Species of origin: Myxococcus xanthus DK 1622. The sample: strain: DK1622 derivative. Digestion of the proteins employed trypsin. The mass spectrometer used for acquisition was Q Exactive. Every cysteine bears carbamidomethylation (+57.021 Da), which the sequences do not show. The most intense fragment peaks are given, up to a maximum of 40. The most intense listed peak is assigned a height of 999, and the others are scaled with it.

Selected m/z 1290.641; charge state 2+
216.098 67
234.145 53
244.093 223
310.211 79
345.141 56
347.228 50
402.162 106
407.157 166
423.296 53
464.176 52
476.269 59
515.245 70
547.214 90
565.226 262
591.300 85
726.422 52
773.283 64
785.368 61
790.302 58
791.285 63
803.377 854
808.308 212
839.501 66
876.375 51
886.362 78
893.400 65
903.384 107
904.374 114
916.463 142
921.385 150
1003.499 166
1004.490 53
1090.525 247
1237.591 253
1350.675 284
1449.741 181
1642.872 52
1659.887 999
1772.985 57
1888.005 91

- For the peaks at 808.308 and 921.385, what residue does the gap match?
  The step is 113.077; leucine or isoleucine (L/I) has residue mass 113.084 and matches it.

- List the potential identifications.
  NEYGTQDIPIVLFSSLPDDELSK
P(correct): 0.99

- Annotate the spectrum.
  y_2 = 234.15 | y_3 = 347.23 | y_4 = 476.27 | y_5 = 591.30 | y_7 = 803.38 | y_8 = 916.46 | y_9 = 1003.50 | y_10 = 1090.53 | y_11 = 1237.59 | y_12 = 1350.68 | y_13 = 1449.74 | y_15 = 1659.89 | y_16 = 1772.99 | y_17 = 1888.01 | b_2 = 244.09 | b_3 = 407.16 | b_4 = 464.18 | b_5 = 565.23 | b_7 = 808.31 | b_8 = 921.39 | y_7-H2O = 785.37 | y_15-NH3 = 1642.87 | b_5-H2O = 547.21 | b_7-H2O = 790.30 | b_7-NH3 = 791.29 | b_8-H2O = 903.38 | b_8-NH3 = 904.37 | a_2 = 216.10 | a_8 = 893.40 | internal-PIV = 310.21 | internal-TQD = 345.14 | internal-GTQD = 402.16 | internal-IPIV = 423.30

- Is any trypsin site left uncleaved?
  Count: 0.